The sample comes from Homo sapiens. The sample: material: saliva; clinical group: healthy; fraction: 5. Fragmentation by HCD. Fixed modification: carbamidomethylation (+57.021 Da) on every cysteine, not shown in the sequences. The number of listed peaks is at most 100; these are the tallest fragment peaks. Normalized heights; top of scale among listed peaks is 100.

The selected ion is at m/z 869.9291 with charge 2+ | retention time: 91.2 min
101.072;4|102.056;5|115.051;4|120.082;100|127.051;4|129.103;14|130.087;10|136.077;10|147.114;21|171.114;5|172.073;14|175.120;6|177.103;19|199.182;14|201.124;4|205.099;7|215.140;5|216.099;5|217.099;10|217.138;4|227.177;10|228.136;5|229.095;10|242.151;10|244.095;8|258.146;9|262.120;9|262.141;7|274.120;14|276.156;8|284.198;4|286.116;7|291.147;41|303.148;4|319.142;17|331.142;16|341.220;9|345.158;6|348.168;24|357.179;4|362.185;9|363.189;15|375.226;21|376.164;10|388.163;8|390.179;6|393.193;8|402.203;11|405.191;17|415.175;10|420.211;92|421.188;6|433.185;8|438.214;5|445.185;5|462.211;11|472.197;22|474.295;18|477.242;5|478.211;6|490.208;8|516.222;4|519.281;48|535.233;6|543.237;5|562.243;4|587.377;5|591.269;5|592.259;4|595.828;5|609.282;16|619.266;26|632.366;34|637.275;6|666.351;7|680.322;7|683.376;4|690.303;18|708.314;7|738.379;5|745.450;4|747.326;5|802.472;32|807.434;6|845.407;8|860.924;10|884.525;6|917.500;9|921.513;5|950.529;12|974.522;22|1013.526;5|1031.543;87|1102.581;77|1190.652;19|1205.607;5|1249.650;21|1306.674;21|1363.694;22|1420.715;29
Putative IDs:
#1 (+43.01)-AGFGGGFAGGDGLLVGSEK	very high
Theoretical neutral mass: 1737.8322 Da
Source protein: Keratin, type I cytoskeletal 16 (KRT16, P08779)
Protein positions: 100-118
Measured neutral mass: 1737.844 Da
Order taken from the database: none
Fragment annotation: 147.114 y1 +K, 276.156 y2 +E, 363.189 y3 +S, 420.211 y4 +G, 519.281 y5 +V, 632.366 y6 +L, 745.450 y7 +L, 802.472 y8 +G, 917.500 y9 +D, 974.522 y10 +G, 1031.543 y11 +G, 1102.581 y12 +A, 1249.650 y13 +F, 1306.674 y14 +G, 1363.694 y15 +G, 1420.715 y16 +G, 115.051 b1 +(+43.01)-A, 172.073 b2 +G, 319.142 b3 +F, 376.164 b4 +G, 433.185 b5 +G, 490.208 b6 +G, 637.275 b7 +F, 708.314 b8 +A, 129.103 y1-18, 130.087 y1-17, 258.146 y2-18, 402.203 y4-18, 1013.526 y11-18, 415.175 b5-18, 472.197 b6-18, 619.266 b7-18, 690.303 b8-18, 747.326 b9-18, 291.147 a3, 348.168 a4, 405.191 a5, 462.211 a6, 609.282 a7, 680.322 a8, 860.924 precursor-18^2, 171.114 GL internal, 177.103 GF-28 internal, 199.182 LL-28 internal, 205.099 GF internal, 227.177 LL internal, 262.120 GFG internal, 284.198 GLL internal, 102.056 Imm-E, 120.082 Imm-F